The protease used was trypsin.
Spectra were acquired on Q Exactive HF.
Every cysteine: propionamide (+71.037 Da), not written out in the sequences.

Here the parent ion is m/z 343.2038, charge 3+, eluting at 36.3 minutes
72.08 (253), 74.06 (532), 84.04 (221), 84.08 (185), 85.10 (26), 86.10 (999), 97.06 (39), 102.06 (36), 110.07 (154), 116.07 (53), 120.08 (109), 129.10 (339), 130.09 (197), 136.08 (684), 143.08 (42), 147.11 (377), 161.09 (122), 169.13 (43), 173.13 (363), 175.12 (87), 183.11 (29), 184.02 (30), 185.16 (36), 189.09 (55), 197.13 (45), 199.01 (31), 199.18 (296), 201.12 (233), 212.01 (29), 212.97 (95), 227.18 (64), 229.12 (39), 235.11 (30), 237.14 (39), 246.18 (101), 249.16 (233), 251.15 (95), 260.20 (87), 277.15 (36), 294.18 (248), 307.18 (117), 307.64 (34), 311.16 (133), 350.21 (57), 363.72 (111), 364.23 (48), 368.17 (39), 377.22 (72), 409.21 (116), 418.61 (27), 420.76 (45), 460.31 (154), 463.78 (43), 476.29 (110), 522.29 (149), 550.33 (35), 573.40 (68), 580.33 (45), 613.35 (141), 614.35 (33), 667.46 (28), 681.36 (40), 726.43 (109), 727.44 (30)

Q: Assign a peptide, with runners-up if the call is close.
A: TSILHVMVK
Conf.: 0.99

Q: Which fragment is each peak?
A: 72.08 [Imm-V] | 74.06 [y1++] | 84.08 [Imm-K-NH3] | 86.10 [Imm-L/I] | 110.07 [Imm-H] | 129.10 [y1-H2O] | 130.09 [y1-NH3] | 147.11 [y1] | 161.09 [a2] | 173.13 [int(SI-CO)] | 183.11 [int(SI-H2O)] | 189.09 [b2] | 199.18 [int(IL-CO)] | 201.12 [int(SI)] | 227.18 [int(IL)] | 237.14 [int(HV)] | 246.18 [y2] | 251.15 [int(LH)] | 307.18 [y5++] | 363.72 [y6++] | 368.17 [int(HVM)] | 377.22 [y3] | 463.78 [y8++] | 476.29 [y4] | 613.35 [y5] | 726.43 [y6]

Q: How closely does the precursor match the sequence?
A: From the calculated m/z, 343.2038, an error of 0.0 ppm follows.